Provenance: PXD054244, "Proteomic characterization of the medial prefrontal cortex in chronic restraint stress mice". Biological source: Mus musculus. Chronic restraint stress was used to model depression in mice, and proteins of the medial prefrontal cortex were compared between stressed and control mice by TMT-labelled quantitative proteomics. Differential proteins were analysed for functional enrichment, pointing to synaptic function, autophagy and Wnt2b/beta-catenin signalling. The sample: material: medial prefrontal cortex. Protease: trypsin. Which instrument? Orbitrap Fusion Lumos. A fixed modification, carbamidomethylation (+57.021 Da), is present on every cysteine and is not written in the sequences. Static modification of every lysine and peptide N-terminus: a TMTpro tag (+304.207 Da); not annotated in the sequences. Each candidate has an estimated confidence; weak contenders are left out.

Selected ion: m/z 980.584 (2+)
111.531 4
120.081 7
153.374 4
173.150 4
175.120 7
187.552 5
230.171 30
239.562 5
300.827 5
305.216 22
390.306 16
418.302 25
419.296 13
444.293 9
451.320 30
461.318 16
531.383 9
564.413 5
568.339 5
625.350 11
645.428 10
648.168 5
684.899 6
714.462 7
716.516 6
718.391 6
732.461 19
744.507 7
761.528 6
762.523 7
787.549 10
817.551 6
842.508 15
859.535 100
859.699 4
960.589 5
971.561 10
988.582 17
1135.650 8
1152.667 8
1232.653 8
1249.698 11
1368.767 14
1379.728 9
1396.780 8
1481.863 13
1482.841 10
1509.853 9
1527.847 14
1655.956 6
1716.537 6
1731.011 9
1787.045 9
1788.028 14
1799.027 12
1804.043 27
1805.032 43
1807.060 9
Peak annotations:
immonium F: 120.08
tag ion: 305.22
y1: 451.32
b1: 461.32
y2: 564.41
b7 2+: 568.34
b8 2+: 625.35
a4: 716.52
b4: 744.51
b5-NH3: 842.51
b5: 859.54
a6: 960.59
b6: 988.58
b7: 1135.65
b8-NH3: 1232.65
b8: 1249.70
y9-H2O: 1368.77
b9-NH3: 1379.73
b9: 1396.78
y10-H2O: 1481.86
y10-NH3: 1482.84
b10: 1509.85
Top hit: RLGLDEFNFIK (confidence 99%)
PTMs: only the fixed ones
Molecular formula: C79[13C]14H148N18[15N]4O23
Monoisotopic mass: 1959.1439 Da
Explained intensity: 46%
Bonds covered: 8 of 10
Protein match: Protein kinase C epsilon type (Prkce, P16054)
Position in protein: 402-412
Neutral mass: 1959.153 Da
Residues whose order the peaks leave open: L2-L4